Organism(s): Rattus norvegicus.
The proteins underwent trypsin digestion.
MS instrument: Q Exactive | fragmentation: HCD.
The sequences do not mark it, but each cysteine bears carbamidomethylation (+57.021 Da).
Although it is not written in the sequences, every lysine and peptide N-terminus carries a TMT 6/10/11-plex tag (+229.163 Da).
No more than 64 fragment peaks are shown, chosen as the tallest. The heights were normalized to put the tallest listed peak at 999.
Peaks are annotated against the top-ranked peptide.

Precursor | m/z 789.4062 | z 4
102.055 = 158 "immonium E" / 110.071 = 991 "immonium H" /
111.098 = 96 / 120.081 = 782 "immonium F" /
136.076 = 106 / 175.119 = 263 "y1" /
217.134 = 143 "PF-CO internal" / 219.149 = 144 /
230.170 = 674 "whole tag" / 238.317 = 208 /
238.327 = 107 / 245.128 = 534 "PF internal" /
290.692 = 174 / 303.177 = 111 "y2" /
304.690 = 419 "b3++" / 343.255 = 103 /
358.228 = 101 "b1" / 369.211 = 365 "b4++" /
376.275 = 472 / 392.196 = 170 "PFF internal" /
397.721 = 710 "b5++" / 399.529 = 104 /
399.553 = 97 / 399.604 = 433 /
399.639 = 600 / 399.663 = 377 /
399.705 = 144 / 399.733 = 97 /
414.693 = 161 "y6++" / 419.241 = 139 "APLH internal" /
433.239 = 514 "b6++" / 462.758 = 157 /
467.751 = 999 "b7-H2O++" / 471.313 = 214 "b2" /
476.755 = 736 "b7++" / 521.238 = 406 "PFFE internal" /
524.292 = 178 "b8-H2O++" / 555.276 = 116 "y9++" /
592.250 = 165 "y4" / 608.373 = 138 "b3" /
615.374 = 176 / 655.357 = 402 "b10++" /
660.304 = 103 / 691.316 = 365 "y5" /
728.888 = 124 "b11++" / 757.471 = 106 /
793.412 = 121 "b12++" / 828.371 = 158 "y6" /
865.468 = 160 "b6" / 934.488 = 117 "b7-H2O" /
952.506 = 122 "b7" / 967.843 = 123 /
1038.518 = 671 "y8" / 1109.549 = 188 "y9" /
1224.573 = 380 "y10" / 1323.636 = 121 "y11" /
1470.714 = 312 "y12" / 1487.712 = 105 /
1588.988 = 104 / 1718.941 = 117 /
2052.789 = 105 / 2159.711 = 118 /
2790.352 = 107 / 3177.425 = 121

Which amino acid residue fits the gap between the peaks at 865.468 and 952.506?
Spacing 87.038 -> serine (S), residue mass 87.032.

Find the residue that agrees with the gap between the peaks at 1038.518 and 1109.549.
Observed difference: 71.031. Matching residue: alanine (A). Residue mass: 71.037.

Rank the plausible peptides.
QIHEGASLPFFEVFVDAPLHVCEQR
Reliability: 0.99